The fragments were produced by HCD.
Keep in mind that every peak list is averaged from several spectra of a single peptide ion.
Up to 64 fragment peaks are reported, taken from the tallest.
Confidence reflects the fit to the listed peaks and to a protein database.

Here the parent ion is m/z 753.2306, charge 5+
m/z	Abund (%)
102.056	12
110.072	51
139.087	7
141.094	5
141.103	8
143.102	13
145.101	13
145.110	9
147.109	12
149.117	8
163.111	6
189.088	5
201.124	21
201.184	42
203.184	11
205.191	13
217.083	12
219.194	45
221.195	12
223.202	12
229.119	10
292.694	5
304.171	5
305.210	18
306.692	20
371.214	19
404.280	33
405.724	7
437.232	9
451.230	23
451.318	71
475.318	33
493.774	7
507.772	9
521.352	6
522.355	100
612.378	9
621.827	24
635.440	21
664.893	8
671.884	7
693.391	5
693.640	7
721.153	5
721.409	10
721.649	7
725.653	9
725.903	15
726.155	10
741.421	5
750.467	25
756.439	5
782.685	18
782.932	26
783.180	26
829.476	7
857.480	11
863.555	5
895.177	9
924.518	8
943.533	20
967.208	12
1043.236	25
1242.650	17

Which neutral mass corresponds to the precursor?
It is 3761.117 Da, since (m/z − 1.00728) × 5 gives that value.

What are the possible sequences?
[iTRAQ8plex]-VAHEC[Carbamidomethyl]ILDIRPLK[iTRAQ8plex]EETGISELDIAK[iTRAQ8plex]
Match confidence: 0.99

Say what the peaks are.
mz,ion
522.36,y2
451.32,y1
110.07,imm(H)
475.32,b2
404.28,b1
750.47,y4
1043.24,b22 3+
621.83,b8 2+
451.23,b5 2+
635.44,y3
201.12,internal IS
306.69,b3 2+
371.21,b4 2+
305.21,cleaved tag
1242.65,b8
967.21,b20 3+
102.06,imm(E)
217.08,internal SE
857.48,b17 3+
229.12,internal LD
507.77,b6 2+
895.18,b18 3+
612.38,b3
189.09,internal SE-CO
863.56,y5
741.42,b4

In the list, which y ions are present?
y1, y2, y3, y4 and y5.

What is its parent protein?
Glycine dehydrogenase (decarboxylating) (gcvP, P33195), residues 811 to 835.

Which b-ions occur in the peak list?
b1, b2, b3, b4, b5, b6, b8, b17, b18, b20 and b22.